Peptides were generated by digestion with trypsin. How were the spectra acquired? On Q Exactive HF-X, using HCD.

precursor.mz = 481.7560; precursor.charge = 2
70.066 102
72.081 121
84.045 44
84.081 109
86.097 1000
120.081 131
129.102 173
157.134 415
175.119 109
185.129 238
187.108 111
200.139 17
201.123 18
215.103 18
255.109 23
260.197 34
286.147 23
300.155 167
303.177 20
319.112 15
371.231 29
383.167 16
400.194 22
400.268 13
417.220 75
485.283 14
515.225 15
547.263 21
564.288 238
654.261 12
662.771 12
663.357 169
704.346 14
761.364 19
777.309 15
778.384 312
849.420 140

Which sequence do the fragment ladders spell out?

Precursor m/z 481.7560, charge 2+, neutral mass 961.497 Da.

y-ion ladder, read starting at the C-terminus, from H2O plus a proton (19.018):
y1 175.119: +156.101 = R
y2 303.177: +128.058 = Q
y3 417.220: +114.043 = N
y4 564.288: +147.068 = F
y5 663.357: +99.069 = V
y6 778.384: +115.027 = D
y7 849.420: +71.036 = A
How far from the last y ion to MH+? 113.08 = L/I

b series, read from the N-terminus, starting from a proton (1.007):
b2 185.129: +184.122 = a gap consistent with A + L/I
b3 300.155: +115.026 = D

The spectrum is assigned to LADVFNQR, calculated mass 961.498 Da. Caveat: nothing in these steps tells L from I.

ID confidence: 0.99
Fragment matches:
- immonium V, 72.081
- immonium Q-NH3, 84.045
- immonium L/I, 86.097
- immonium F, 120.081
- a2, 157.134
- y1, 175.119
- b2, 185.129
- internal DV-CO, 187.108
- internal DV, 215.103
- y2-NH3, 286.147
- b3, 300.155
- y2, 303.177
- y3-NH3, 400.194
- y3, 417.220
- y4-NH3, 547.263
- y4, 564.288
- y5, 663.357
- y6-NH3, 761.364
- y6, 778.384
- y7, 849.420